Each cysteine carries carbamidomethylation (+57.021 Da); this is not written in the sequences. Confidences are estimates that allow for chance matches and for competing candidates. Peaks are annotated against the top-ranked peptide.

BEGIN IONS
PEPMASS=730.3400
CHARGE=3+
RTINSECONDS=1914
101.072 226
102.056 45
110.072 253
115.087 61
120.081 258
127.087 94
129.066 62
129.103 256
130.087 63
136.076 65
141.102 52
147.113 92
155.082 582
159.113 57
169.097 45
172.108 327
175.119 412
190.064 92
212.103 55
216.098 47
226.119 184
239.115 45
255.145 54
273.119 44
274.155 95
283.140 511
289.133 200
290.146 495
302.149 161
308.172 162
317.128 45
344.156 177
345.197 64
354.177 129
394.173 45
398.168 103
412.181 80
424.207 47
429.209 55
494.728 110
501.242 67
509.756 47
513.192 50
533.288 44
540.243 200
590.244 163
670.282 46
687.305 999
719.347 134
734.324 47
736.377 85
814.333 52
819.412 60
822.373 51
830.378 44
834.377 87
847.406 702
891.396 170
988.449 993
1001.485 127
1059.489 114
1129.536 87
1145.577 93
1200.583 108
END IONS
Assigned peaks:
175.119,y1
290.146,y2
687.305,y7
344.156,y7++
834.377,y8
891.396,y9
988.449,y10
494.728,y10++
1059.489,y11
308.172,b3
533.288,b5
719.347,b7
847.406,b8
424.207,b8++
1001.485,b10
501.242,b10++
1129.536,b11
1200.583,b12
273.119,y2-NH3
670.282,y7-NH3
830.378,b8-NH3
819.412,a8
127.087,internal PG-CO
129.066,internal GA
141.102,internal AP-CO
155.082,internal PG
169.097,internal AP
212.103,internal PGG
226.119,internal PQ
283.140,internal PQG
302.149,internal PGF
354.177,internal PGQA
398.168,internal PGGAD
412.181,internal PQGE
513.192,internal PGGADD
540.243,internal PQGEQ
101.072,imm(Q)
102.056,imm(E)
110.072,imm(H)
120.081,imm(F)
Rank 1: IGHPQGEQPGQAPGFPGGADDR selected as M+1
Certainty: fairly confident, 85%
Alternatives: none of these, doubtful, 15%
Molecular formula: C93H138N30O32
Monoisotopic mass: 2187.0093 Da
Matched intensity: 79%
Protein: Ataxin-2-like protein (ATXN2L, Q8WWM7)
Precursor neutral mass: 2187.998 Da (M+1 peak)
Stretches of unproven order: I1-H3, P4-Q5, G6-E7, P9-G10, P16-D20

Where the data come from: The sample analysed here came from Homo sapiens. Breast tumor biopsy proteomes were interpreted against reference proteome profiles of primary mammary fibroblasts (quiescent, TGFβ- or IL-1β-treated) and of a breast carcinoma cell line. This dataset holds the reference profile of untreated ZR-75-1 breast cancer cells, cytoplasmic fraction, analysed by label-free shotgun proteomics. Sample details: strain: ZR-75-1; material: cultured breast cancer cells; health: breast carcinoma cell line; method: label-free LC-MS/MS, Q Exactive. Fragmented using HCD.